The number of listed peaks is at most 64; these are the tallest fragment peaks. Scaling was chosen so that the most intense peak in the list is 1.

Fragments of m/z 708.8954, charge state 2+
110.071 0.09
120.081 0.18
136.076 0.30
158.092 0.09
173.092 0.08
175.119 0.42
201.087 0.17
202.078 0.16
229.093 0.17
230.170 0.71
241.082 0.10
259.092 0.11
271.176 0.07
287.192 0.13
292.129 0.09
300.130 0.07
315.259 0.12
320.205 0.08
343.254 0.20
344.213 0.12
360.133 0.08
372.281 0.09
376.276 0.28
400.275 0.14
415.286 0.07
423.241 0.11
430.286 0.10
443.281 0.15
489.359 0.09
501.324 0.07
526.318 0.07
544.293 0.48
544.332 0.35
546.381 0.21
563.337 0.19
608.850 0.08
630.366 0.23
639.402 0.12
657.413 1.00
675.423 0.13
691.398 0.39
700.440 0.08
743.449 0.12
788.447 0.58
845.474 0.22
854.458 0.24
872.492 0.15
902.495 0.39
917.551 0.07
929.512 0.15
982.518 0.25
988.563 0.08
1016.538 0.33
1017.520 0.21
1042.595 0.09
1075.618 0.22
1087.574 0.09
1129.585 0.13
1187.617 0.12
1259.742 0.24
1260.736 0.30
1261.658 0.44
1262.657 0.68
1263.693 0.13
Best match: (+229.16)-GLYQYQFIR, 65%; alternatively (+229.16)-GIYQYQFIR, 30%
These differ only by I and L, which have the same mass.
Precursor neutral mass: 1415.776 Da
Assignments (top candidate): 120.081: immonium F | 136.076: immonium Y | 158.092: y1-NH3 | 175.119: y1 | 230.170: tag ion | 271.176: y2-NH3 | 287.192: b1 | 372.281: a2 | 400.275: b2 | 563.337: b3 | 691.398: b4 | 854.458: b5 | 982.518: b6 | 1017.520: y7 | 1129.585: b7

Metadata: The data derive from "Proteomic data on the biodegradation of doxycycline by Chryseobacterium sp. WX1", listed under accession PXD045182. Sample origin: Chryseobacterium sp. P567. Sample details: strain: WX1; material: cells; time: 24 h; medium: doxycycline degradation medium. Cleavage enzyme: trypsin. Instrument used: Orbitrap Exploris 480. Fragmentation used: HCD.